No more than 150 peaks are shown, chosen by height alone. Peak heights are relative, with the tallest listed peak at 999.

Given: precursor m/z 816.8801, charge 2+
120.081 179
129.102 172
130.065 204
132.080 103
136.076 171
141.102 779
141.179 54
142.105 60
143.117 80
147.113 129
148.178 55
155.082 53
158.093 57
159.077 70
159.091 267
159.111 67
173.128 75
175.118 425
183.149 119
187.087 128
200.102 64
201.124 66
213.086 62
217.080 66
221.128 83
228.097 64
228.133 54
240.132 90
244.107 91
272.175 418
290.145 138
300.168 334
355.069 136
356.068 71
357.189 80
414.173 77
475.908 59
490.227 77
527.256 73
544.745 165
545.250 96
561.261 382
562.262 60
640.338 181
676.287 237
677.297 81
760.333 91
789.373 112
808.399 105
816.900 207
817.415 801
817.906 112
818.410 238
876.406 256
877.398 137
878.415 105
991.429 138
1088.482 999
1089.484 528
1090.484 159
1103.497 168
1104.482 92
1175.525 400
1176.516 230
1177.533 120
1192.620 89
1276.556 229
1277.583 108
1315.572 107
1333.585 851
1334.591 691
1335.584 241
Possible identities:
1. IWGTSPDSIDAAEDR (confidence 99%)
Elemental formula: C69H105N19O27
Mass error: +1.8 ppm
Matched intensity: 58%
Bonds covered: 13 of 14
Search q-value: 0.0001
Measured neutral mass: 1631.746 Da
Order taken from the database: A12-E13
Explained peaks: y10 (1088.482), y13 (1333.585), y13+i (1334.591), y10+i (1089.484), y1 (175.118), a2 (272.175), y11 (1175.525), y5 (561.261), b2 (300.168), imm W (159.091), y8 (876.406), y13+2i (1335.584), y6 (676.287), y12 (1276.556), y10^2 (544.745), y10+2i (1090.484), y2 (290.145), y9 (991.429), y7 (789.373), y13-18 (1315.572), y10^2+i (545.250), y14^2 (760.333), int WG (244.107), b3 (357.189), y4 (490.227), int SI-28 (173.128), b5-18 (527.256), int GT (159.077), int SI (201.124), int PD (213.086), y5+i (562.262), y1-17 (158.093)

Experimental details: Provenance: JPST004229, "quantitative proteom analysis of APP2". organism=Arabidopsis thaliana. Digestion of the proteins employed trypsin. Run on Orbitrap Exploris 480, fragmented with HCD.